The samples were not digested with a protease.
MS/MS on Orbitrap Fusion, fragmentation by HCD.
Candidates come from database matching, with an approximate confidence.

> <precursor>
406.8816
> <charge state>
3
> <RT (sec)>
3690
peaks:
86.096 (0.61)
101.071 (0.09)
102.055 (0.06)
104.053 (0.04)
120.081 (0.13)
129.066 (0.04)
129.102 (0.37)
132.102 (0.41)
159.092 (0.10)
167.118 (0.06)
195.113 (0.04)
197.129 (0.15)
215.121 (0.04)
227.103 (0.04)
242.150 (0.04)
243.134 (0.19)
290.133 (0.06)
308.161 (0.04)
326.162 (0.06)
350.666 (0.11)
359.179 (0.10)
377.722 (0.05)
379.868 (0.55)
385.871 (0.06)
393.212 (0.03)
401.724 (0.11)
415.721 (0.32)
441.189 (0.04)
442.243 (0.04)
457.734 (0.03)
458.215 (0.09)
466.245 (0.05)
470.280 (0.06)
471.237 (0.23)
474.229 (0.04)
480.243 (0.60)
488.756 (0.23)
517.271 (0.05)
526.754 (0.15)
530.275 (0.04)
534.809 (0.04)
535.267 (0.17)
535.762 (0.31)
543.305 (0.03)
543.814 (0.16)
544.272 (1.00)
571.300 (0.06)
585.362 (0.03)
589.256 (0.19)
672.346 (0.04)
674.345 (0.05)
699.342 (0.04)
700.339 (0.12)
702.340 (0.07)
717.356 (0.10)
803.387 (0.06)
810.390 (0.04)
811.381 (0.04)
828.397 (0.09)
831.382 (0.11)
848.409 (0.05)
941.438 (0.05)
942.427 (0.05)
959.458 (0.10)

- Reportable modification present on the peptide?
  No reportable modification.

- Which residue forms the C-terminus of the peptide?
  Leucine or isoleucine, written L/I.

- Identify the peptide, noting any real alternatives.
  KMWRDLEQL (98%)

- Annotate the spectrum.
  Imm-L/I 86.096
Imm-Q 101.071
Imm-E 102.055
Imm-M 104.053
y1 132.102
Imm-W 159.092
y2-H2O 242.150
y2-NH3 243.134
b5-NH3 2+ 350.666
b5 2+ 359.179
b6 2+ 415.721
WRD internal 458.215
b7-H2O 2+ 471.237
MWR internal 474.229
b7 2+ 480.243
b8-H2O 2+ 535.267
b8-NH3 2+ 535.762
b8 2+ 544.272
WRDL internal 571.300
MWRD internal 589.256
b5-H2O 699.342
b5 717.356

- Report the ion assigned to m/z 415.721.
  Identity of m/z 415.721: b6 2+ - the first 6 residues (KMWRDL), charge 2+.

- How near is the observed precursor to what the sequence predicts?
  Theoretical m/z 406.8815; mass error +0.2 ppm.